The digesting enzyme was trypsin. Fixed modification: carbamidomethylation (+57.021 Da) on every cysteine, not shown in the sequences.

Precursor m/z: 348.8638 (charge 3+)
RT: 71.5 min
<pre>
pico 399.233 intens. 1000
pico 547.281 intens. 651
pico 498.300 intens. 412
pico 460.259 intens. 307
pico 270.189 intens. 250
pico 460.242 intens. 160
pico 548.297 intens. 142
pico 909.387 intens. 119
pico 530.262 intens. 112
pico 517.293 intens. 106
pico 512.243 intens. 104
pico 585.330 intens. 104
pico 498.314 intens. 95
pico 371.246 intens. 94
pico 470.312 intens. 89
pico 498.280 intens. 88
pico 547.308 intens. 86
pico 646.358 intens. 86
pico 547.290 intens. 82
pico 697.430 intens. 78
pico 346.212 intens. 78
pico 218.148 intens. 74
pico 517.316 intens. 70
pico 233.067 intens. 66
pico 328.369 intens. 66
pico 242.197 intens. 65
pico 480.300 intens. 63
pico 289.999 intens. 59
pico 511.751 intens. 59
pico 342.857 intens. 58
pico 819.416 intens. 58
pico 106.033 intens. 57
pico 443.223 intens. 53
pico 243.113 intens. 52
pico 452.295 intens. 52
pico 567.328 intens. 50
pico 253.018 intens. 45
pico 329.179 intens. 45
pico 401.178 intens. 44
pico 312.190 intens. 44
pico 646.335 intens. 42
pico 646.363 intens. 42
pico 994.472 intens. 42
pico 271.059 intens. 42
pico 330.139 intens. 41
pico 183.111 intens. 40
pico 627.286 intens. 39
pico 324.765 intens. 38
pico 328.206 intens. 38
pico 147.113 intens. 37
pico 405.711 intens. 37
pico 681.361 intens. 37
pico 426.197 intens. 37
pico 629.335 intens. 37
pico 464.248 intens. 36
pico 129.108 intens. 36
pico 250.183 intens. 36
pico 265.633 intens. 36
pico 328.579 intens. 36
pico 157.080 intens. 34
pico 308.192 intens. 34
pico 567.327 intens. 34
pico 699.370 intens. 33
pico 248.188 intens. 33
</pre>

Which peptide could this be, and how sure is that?
RLEVSNQAK
Assignment confidence: 99%
Runners-up: n/a

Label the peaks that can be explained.
147.113 -> y1, 218.148 -> y2, 242.197 -> a2, 265.633 -> y5-17^2, 270.189 -> b2, 329.179 -> y3-17, 330.139 -> int(SNQ), 342.857 -> parent-18^3, 346.212 -> y3, 371.246 -> a3, 399.233 -> b3, 401.178 -> int(SNQA), 405.711 -> b7-17^2, 443.223 -> y4-17, 460.259 -> y4, 480.300 -> b4-18, 498.300 -> b4, 530.262 -> y5-17, 547.281 -> y5, 567.327 -> b5-18, 585.330 -> b5, 629.335 -> y6-17, 646.358 -> y6, 681.361 -> b6-18, 699.370 -> b6

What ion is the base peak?
The m/z 399.233 peak is b3, meaning the first 3 residues (RLE), charge 1+.